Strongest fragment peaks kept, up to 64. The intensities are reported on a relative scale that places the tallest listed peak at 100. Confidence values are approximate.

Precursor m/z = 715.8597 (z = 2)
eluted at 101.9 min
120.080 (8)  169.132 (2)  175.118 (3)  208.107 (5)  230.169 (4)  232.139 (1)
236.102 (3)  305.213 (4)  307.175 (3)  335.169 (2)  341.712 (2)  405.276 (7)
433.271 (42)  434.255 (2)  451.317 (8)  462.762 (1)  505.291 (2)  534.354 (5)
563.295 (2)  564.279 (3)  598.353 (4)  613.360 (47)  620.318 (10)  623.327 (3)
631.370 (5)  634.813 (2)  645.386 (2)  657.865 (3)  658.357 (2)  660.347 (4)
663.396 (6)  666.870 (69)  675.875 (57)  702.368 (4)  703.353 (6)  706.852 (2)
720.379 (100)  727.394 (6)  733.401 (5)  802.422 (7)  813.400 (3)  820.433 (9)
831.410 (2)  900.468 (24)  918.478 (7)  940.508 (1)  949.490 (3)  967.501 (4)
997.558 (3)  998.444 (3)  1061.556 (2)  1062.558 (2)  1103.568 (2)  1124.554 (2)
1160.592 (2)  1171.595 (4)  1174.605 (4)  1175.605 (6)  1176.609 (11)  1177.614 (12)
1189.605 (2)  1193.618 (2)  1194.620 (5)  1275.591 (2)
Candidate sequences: {"(+304.21)-QPT(+79.97)PPFFGR": "98%"}
PTMs: a TMTpro tag on the N-terminus and phosphorylation on T3
Chemical formula: C58[13C]7H97N14[15N]2O18P
Calculated monoisotopic mass: 1429.7080 Da
Mass error: -2.2 ppm
Explained intensity: 56%
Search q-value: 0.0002
Precursor neutral mass: 1429.705 Da
Stretches of unproven order: P2-T3, P5-F7
Peaks accounted for: 120.080 immonium F, 175.118 y(1), 232.139 y(2), 305.213 cleaved tag, 405.276 a(1), 433.271 b(1), 613.360 b(3)-H3PO4, 623.327 y(5), 666.870 p-H3PO4^2, 703.353 y(6)-NH3, 706.852 p-H2O^2, 720.379 y(6), 900.468 y(8)-H3PO4, 998.444 y(8)

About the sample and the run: Sample details: fraction: 7. The peptides result from digestion with trypsin. Method used for fragmentation: HCD.